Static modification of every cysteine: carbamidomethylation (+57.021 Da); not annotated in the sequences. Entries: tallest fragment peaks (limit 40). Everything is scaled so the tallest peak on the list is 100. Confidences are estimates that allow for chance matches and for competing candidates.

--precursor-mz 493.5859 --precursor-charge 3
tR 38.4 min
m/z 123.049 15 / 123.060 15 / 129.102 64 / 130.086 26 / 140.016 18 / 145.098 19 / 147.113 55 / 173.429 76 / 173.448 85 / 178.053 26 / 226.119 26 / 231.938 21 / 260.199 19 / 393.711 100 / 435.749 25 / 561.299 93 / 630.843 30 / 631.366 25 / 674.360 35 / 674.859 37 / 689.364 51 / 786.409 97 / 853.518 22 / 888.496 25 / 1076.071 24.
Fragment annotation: y1-H2O (129.102), y1-NH3 (130.086), y1 (147.113), y2 (260.199), y7-H2O^2 (435.749), y10^2 (630.843), y5 (631.366), y11^2 (674.360), y11^2 M+1 (674.859), y7 (888.496)
Peptide candidates:
  MSEKDEKEEILK	0.99
Explained intensity: 33%
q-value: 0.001
Neutral mass: 1477.736 Da
Residues the ladder does not order: E3-D5, E6-K7, E8-I10

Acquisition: The sample originates from Mus musculus. Conditions of this sample: material: testis lysate; treatment: SLX/SLXL1 antibody immunoprecipitation. Proteolysis was carried out with trypsin. The data were collected using HCD fragmentation.